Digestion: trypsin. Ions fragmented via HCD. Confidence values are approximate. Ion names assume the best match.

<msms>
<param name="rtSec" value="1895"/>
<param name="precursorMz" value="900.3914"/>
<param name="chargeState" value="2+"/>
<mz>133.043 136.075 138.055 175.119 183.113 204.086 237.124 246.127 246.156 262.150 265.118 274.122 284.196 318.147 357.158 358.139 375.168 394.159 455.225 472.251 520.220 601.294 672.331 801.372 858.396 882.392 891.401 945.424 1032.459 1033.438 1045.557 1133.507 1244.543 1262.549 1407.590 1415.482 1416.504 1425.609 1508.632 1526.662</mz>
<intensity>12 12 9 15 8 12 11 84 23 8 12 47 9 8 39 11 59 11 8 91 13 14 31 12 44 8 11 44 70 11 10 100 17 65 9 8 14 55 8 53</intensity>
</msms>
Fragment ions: 175.119 [y(1)], 246.156 [y(2)], 472.251 [y(4)], 601.294 [y(5)], 672.331 [y(6)], 801.372 [y(7)], 858.396 [y(8)], 945.424 [y(9)], 1032.459 [y(10)], 1133.507 [y(11)], 1262.549 [y(12)], 1526.662 [y(14)], 274.122 [b(2)], 375.168 [b(3)], 455.225 [y(4)-NH3], 1244.543 [y(12)-H2O], 357.158 [b(3)-H2O], 520.220 [b(4)-H2O], 133.043 [a(1)], 246.127 [a(2)], 237.124 [int. TY-CO], 265.118 [int. TY], 394.159 [int. TYE], 136.075 [Y immonium]
Sequence: C(cam)LTYETSSGEAEPEAR (99%)
Modifications: carbamidomethylation on C1
Calculated mass: 1798.7680 Da
Matched intensity: 82%
Observed mass: 1798.768 Da